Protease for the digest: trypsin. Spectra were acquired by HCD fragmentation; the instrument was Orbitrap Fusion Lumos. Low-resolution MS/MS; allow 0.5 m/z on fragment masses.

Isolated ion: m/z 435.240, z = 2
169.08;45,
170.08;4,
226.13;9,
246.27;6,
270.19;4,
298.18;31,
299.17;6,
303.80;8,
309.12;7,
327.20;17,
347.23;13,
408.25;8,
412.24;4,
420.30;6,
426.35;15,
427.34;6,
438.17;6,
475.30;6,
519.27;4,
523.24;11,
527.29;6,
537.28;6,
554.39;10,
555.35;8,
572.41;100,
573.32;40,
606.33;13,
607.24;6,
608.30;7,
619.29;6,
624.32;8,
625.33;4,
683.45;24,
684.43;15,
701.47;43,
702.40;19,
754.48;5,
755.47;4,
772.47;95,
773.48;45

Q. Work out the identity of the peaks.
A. 246.27: y2 +VK, 347.23: y3 +T, 475.30: y4 +Q, 572.41: y5 +P, 701.47: y6 +E, 772.47: y7 +A, 169.08: b2 +PA, 298.18: b3 +E, 523.24: b5 +PQ, 624.32: b6 +T, 554.39: y5-H2O, 683.45: y6-H2O, 754.48: y7-H2O, 606.33: b6-H2O, 270.19: a3, 426.35: precursor-H2O++, 573.32: y5 13C, 702.40: y6 13C, 773.48: y7 13C

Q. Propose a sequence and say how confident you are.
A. PAEPQTVK
Chance of being right: 99%
Alternatives: none close